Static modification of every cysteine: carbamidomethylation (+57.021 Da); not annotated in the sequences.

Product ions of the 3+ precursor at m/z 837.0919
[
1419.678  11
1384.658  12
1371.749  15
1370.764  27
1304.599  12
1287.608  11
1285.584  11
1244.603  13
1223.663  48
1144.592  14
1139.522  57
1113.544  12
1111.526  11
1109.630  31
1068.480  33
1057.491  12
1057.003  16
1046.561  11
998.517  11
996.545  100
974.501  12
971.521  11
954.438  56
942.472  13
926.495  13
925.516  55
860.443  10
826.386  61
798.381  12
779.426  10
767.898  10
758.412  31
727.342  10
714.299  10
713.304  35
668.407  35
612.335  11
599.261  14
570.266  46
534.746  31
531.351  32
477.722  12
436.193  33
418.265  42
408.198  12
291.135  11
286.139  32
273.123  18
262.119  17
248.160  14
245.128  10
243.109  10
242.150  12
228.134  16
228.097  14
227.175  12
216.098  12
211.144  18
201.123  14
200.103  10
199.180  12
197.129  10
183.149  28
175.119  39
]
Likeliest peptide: [Delta:H(2)C(2)]-SNAHYNLQNAFNLAEQHLGLTK
Probability: 0.70
Not ruled out: none of these 0.30
Ions assigned:
| m/z | ion |
|---|---|
| 248.160 | y2 |
| 418.265 | y4 |
| 531.351 | y5 |
| 668.407 | y6 |
| 925.516 | y8 |
| 996.545 | y9 |
| 1109.630 | y10 |
| 1223.663 | y11 |
| 612.335 | y11^2 |
| 1370.764 | y12 |
| 228.097 | b2 |
| 436.193 | b4 |
| 599.261 | b5 |
| 713.304 | b6 |
| 826.386 | b7 |
| 954.438 | b8 |
| 477.722 | b8^2 |
| 1068.480 | b9 |
| 534.746 | b9^2 |
| 1139.522 | b10 |
| 570.266 | b10^2 |
| 201.123 | y4-17^2 |
| 779.426 | y7-17 |
| 200.103 | a2 |
| 408.198 | a4 |
| 1111.526 | a10 |
| 228.134 | internal NL |
| 242.150 | internal LQ |
| 243.109 | internal QN |
| 262.119 | internal FN |

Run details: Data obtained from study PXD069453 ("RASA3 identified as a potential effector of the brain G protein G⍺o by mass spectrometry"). The sample was prepared from Mus musculus. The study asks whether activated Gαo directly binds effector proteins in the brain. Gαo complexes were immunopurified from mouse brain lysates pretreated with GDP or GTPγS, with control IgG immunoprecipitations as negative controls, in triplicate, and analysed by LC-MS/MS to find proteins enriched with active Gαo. Sample details: material: whole brain lysate immunoprecipitate; treatment: anti-Gαo IP, GDP; dose: 100 µM nucleotide; extract: gel plug in-gel tryptic digest. enzyme=trypsin. Fragmentation was carried out by HCD, with Q Exactive Plus as the instrument.